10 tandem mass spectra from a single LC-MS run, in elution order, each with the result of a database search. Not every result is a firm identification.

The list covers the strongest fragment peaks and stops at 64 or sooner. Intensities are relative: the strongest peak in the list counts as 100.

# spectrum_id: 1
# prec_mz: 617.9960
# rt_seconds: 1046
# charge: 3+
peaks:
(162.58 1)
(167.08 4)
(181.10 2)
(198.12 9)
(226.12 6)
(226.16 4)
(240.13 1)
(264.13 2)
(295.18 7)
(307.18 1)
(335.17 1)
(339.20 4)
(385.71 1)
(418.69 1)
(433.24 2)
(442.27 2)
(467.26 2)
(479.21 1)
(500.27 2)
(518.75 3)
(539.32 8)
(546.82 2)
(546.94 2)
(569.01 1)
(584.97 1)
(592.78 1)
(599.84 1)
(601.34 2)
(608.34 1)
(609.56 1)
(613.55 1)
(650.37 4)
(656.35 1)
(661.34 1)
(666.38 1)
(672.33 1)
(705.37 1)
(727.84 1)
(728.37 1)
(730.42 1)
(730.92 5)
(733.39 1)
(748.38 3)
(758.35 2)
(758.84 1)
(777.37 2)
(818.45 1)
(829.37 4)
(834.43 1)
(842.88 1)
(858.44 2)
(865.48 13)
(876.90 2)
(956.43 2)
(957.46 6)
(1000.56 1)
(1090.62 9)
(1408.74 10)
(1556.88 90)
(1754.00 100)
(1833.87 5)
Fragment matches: 442.27: y4, 539.32: y5, 865.48: y8, 433.24: y8(2+), 1090.62: y10, 666.38: y12(2+), 730.42: y13(2+), 1556.88: y14, 198.12: b2-98, 295.18: b3-98, 608.34: b11-98(2+), 226.12: PQ internal, 226.16: KP internal, 339.20: PQI internal, 467.26: PQIQ internal
Sequences that fit:
* S(+79.97)KPQIQPKPQTPPPTK | 0.90
Elemental formula: C80H135N22O26P; Calculated mass: 1850.9655 Da; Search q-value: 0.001; Peptide ends: one end was not made by the enzyme

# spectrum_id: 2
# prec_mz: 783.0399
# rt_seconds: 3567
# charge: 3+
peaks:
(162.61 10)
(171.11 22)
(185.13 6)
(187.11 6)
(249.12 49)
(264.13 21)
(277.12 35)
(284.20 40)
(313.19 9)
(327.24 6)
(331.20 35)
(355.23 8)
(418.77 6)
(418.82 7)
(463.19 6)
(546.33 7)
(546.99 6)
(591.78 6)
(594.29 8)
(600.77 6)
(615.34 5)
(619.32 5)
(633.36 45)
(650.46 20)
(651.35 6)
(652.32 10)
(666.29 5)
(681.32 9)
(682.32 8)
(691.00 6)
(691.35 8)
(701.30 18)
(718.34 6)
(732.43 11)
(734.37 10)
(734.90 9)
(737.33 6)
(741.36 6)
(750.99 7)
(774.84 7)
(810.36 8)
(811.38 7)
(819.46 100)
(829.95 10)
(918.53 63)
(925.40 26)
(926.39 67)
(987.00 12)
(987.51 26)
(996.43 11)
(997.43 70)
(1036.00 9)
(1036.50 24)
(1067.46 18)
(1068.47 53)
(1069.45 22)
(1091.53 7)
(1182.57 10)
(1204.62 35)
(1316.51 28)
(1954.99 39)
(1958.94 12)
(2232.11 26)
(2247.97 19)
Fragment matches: 331.20: y3, 546.33: y5, 633.36: y6, 732.43: y7, 819.46: y8, 918.53: y9, 1036.00: y19(2+), 277.12: b2, 463.19: b4, 1316.51: b11, 313.19: y3-18, 615.34: y6-18, 829.95: y16-98(2+), 987.00: y19-98(2+), 1091.53: y20-18(2+), 249.12: a2
Sequences that fit:
* FEGEQTS(+79.97)VDKDIVSVSSKPSK | 0.60
* FEGEQT(+79.97)SVDKDIVSVSSKPSK | 0.35
The site of the modification is ambiguous.

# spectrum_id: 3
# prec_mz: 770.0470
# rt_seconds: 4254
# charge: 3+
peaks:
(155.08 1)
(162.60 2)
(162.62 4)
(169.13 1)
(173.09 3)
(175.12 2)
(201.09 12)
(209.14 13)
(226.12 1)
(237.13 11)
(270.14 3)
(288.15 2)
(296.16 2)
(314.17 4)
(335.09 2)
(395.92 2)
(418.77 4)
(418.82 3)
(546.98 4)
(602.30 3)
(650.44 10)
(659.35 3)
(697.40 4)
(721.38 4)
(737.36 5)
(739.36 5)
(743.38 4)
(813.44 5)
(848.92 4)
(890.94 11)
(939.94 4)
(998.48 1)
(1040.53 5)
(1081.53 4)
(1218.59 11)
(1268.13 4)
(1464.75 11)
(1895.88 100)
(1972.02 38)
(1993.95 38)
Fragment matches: 175.12: y1, 602.30: y5, 739.36: y6, 1081.53: y9, 1218.59: y10, 659.35: y11(2+), 1464.75: y12, 890.94: y15(2+), 1895.88: y16, 201.09: b2, 314.17: b3, 939.94: y16-17(2+), 296.16: b3-18, 173.09: a2, 209.14: VH-28 internal, 237.13: VH internal
Sequences that fit:
* EAIVN(+0.98)GC(+57.02)VFVHQTLHQANNR | 0.90
Elemental formula: C98H154N32O31S; Calculated mass: 2307.1178 Da

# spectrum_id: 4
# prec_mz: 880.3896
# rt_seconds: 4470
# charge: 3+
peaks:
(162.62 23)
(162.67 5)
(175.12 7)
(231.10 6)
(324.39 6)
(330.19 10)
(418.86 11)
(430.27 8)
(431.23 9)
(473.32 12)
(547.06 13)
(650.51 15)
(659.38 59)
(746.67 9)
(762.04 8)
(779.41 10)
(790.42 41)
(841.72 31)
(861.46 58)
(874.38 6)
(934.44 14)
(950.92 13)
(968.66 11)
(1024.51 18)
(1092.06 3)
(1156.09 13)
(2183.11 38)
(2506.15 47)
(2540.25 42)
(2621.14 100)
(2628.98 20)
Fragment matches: 175.12: y1, 473.32: y4, 659.38: y6, 330.19: y6(2+), 790.42: y7, 861.46: y8, 431.23: y8(2+), 231.10: b2, 934.44: y17-18(2+), 874.38: prec-18(3+)
Sequences that fit:
* ETGN(+0.98)GT(+79.97)LSRTSLDDSYAMGEGLKR | 0.50
* ETGNGTLSRTS(+79.97)LDDSYAMGEGLKR selected as M+1 | 0.10
* ETGNGTLS(+79.97)RTSLDDSYAMGEGLKR selected as M+1 | 0.10
* ETGNGTLSRTSLDDS(+79.97)YAMGEGLKR selected as M+1 | 0.05

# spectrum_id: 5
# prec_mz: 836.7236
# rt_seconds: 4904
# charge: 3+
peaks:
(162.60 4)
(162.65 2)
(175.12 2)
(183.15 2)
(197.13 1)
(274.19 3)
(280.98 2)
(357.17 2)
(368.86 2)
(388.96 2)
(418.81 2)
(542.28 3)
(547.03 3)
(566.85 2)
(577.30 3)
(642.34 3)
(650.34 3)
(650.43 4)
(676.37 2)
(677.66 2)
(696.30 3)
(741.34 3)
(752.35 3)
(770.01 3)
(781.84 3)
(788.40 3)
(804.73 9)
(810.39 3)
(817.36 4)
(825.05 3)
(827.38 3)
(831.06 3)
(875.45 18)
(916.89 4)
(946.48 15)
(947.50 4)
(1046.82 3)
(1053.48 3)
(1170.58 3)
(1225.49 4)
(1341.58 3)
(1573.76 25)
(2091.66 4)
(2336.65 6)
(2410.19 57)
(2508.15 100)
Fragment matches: 175.12: y1, 274.19: y2, 577.30: y5, 676.37: y6, 875.45: y8, 542.28: y10(2+), 1170.58: y11, 642.34: y12(2+), 1225.49: b11, 781.84: b14(2+), 817.36: b15(2+), 2508.15: prec
Sequences that fit:
* LSS(+79.97)PGRSVDMDISHAAQVSSEVR | 0.55
* LS(+79.97)SPGRSVDMDISHAAQVSSEVR | 0.25
* LSSPGRS(+79.97)VDMDISHAAQVSSEVR | 0.10
The site of the modification is ambiguous.

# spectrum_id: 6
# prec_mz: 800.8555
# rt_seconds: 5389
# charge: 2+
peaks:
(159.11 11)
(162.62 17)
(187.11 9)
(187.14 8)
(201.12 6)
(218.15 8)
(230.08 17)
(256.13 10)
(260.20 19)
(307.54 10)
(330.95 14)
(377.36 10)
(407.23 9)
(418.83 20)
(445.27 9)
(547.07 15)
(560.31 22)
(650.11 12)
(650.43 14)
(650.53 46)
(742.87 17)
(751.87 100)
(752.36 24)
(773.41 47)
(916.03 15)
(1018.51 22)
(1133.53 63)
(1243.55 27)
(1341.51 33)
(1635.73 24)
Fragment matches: 218.15: y2, 445.27: y4, 560.31: y5, 773.41: y7, 1018.51: y9, 1133.53: y10, 187.11: b2, 201.12: y2-17, 256.13: b3-98, 159.11: a2
Sequences that fit:
* SVS(+79.97)LDNMNVDQVAK selected as M+1 | 0.80
* S(+79.97)VSLDNMNVDQVAK selected as M+1 | 0.15
The site of the modification is ambiguous.

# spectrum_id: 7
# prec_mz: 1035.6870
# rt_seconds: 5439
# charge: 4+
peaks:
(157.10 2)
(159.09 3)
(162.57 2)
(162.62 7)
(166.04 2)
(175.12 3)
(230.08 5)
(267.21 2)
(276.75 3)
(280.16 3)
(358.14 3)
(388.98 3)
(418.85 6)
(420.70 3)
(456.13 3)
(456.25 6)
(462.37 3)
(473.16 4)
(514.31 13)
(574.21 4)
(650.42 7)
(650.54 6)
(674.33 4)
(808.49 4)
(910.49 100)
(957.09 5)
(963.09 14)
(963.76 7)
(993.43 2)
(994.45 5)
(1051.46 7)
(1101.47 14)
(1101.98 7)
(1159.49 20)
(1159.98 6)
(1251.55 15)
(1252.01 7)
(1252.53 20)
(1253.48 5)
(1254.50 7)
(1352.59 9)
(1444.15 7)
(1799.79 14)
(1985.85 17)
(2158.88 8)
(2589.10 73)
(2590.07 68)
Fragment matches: 175.12: y1, 514.31: y4, 910.49: y8, 1799.79: y16, 1985.85: y18, 993.43: y18(2+), 1101.47: y20(2+), 1251.55: y23(2+), 2589.10: y24, 230.08: b2, 358.14: b3, 473.16: b4, 574.21: b5, 1253.48: b10, 456.13: b4-17, 159.09: Imm-W
Sequences that fit:
* NDQDTWDYTNPSLSGQDTDADGNWDSSQDPNANPNKR selected as M+1 | 0.90
Elemental formula: C169H244N52O71; Calculated mass: 4137.7081 Da; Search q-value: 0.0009

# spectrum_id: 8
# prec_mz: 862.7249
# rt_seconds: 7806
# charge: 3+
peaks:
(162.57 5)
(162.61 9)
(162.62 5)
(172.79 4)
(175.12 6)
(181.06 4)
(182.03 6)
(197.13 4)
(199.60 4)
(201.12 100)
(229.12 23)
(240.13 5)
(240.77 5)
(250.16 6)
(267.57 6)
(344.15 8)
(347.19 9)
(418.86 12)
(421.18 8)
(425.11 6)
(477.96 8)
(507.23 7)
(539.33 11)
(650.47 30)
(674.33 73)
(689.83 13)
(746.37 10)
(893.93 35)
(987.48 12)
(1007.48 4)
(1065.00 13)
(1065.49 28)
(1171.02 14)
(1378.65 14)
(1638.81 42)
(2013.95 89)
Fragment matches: 347.19: y3, 674.33: y6, 1378.65: y12, 689.83: y12(2+), 746.37: y13(2+), 1638.81: y14, 2013.95: y18, 1007.48: y18(2+), 1065.00: y19(2+), 229.12: b2, 344.15: b3, 1171.02: y21-17(2+), 201.12: a2
Sequences that fit:
* DIDNN(+0.98)GGNFFLDFENAKPTEAEK | 0.90
Elemental formula: C113H164N28O42; Calculated mass: 2585.1558 Da

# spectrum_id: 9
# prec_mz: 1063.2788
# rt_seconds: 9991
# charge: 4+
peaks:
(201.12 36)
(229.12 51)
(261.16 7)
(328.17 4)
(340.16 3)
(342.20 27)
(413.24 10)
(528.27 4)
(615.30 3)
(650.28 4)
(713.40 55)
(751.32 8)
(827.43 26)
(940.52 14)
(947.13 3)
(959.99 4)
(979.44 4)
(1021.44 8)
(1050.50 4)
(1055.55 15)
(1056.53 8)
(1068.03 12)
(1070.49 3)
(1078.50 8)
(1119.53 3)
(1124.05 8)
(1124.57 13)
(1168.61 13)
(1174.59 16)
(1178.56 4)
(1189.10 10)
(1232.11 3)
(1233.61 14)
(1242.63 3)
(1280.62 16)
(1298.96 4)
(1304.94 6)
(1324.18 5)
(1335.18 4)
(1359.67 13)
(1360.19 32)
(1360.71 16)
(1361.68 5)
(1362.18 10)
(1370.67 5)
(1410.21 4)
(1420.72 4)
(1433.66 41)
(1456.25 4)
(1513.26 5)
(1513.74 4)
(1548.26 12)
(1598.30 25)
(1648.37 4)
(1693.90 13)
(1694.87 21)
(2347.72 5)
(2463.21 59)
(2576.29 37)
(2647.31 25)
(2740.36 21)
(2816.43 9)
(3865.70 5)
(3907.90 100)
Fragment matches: no ion series assigned
Sequences that fit: unknown

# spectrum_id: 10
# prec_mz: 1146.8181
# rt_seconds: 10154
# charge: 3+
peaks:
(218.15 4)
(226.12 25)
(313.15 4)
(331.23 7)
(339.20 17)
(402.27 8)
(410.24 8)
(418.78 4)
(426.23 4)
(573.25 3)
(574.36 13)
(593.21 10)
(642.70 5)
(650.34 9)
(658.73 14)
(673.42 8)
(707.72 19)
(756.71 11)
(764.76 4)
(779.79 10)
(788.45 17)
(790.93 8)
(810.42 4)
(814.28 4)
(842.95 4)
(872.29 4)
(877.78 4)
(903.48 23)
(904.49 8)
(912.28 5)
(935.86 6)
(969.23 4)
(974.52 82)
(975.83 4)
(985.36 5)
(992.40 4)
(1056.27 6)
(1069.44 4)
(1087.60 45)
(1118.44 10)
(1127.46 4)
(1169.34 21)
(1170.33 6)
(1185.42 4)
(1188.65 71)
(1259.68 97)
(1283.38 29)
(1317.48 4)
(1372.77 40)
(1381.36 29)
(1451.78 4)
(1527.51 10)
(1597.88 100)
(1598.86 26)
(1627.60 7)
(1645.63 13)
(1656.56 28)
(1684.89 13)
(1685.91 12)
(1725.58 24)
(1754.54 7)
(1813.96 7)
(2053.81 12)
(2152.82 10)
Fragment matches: 218.15: y2, 331.23: y3, 402.27: y4, 574.36: y6, 673.42: y7, 788.45: y8, 903.48: y9, 974.52: y10, 1087.60: y11, 1188.65: y12, 1259.68: y13, 1372.77: y14, 1597.88: y16, 1684.89: y17, 842.95: y17(2+), 1813.96: y18, 1381.36: b11, 756.71: b12(2+), 1754.54: b14, 877.78: b14(2+), 790.93: y16-17(2+), 969.23: b8-98, 1056.27: b9-98, 1169.34: b10-98, 1283.38: b11-98, 707.72: b12-98(2+), 1527.51: b13-98, 1656.56: b14-98, 872.29: b15-98(2+), 912.28: b15-18(2+), 2152.82: b19-98, 1317.48: b23-17(2+), 226.12: PQ internal, 313.15: SPQ internal, 339.20: PQL internal, 410.24: PQLA internal, 426.23: SPQL internal
Sequences that fit:
* HS(+79.97)HM(+15.99)S(+79.97)S(+79.97)SGSINMLESPQLATLADDVTAALAK | 0.05
* HS(+79.97)HM(+15.99)S(+79.97)SS(+79.97)GSINMLESPQLATLADDVTAALAK | 0.05
* HS(+79.97)HM(+15.99)SS(+79.97)S(+79.97)GSINMLESPQLATLADDVTAALAK | 0.05
* HSHM(+15.99)S(+79.97)S(+79.97)S(+79.97)GSINMLESPQLATLADDVTAALAK | 0.05
The site of the modification is ambiguous.

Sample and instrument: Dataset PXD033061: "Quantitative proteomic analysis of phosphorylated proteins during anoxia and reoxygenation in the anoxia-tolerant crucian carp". The origin of the sample is Carassius carassius. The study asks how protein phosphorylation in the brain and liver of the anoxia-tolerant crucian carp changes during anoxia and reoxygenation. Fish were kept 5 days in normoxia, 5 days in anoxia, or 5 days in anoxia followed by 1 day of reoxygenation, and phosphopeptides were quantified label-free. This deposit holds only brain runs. Experimental condition: material: brain; extract: phosphopeptides (TiO2 enrichment). The proteins were cleaved with trypsin. Analysis was carried out on Q Exactive.